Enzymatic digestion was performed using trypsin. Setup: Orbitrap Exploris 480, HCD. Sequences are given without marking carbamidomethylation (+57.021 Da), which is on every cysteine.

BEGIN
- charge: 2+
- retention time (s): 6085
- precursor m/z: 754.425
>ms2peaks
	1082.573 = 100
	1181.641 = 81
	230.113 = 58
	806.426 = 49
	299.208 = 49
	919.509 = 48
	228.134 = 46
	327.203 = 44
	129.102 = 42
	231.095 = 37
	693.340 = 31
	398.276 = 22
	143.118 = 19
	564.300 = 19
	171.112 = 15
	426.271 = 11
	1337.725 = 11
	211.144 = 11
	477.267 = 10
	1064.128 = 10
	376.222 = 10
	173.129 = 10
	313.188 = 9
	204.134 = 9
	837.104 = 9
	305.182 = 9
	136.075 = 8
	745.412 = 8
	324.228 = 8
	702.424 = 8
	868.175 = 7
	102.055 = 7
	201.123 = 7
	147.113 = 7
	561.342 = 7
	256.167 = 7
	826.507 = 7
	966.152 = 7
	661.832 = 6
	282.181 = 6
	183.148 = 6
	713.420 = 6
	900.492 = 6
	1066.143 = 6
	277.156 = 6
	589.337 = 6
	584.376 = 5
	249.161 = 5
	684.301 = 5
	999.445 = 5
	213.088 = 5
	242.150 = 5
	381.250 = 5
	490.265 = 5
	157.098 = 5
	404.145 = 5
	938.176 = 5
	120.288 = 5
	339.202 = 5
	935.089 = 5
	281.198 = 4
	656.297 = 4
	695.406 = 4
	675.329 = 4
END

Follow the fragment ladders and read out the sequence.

The precursor ion at m/z 754.425 carries charge 2+, so its neutral mass is 1506.835 Da.

Series: y; read from: C-terminus; start: water plus a proton (19.018):
y1 147.113: +128.095 = K
y2 204.134: +57.021 = G
y3 305.182: +101.048 = T
y4 376.222: +71.040 = A
y5 477.267: +101.045 = T
y6 564.300: +87.033 = S
y7 693.340: +129.040 = E
y8 806.426: +113.086 = L/I
y9 919.509: +113.083 = L/I
y10 1082.573: +163.064 = Y
y11 1181.641: +99.068 = V
y ion 1337.725: +156.084 = a mass that would fit R, or G + V
From the final y ion to the full peptide (MH+): 170.12 = a mass that would fit A + V, or G + L/I

b series from the N-terminal end, starting value H+ (1.007):
b2 171.112: +170.105 = a mass that would fit A + V, or G + L/I
b3 228.134: +57.022 = G
b4 327.203: +99.069 = V
b5 426.271: +99.068 = V
b6 589.337: +163.066 = Y
b7 702.424: +113.087 = L/I

From these steps alone: <170.105>GVVYLLESTATGK. Read L as L or I.

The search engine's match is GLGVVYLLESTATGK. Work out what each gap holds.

170.105 = GL (calculated 170.106)
The whole peptide comes to 1506.829 Da, against 1506.835 measured.

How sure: 99%
Peak identities: 102.055 is immonium E, 129.102 is y1-18, 136.075 is immonium Y, 143.118 is a2, 147.113 is y1, 157.098 is internal GV, 171.112 is b2, 204.134 is y2, 228.134 is b3, 230.113 is internal ATG, 249.161 is internal YL-28, 256.167 is internal GVV, 277.156 is internal YL, 299.208 is a4, 305.182 is y3, 327.203 is b4, 376.222 is y4, 398.276 is a5, 426.271 is b5, 477.267 is y5, 561.342 is a6, 564.300 is y6, 589.337 is b6, 675.329 is y7-18, 693.340 is y7, 702.424 is b7, 745.412 is precursor-18^2, 806.426 is y8, 919.509 is y9, 1082.573 is y10, 1181.641 is y11, 1337.725 is y13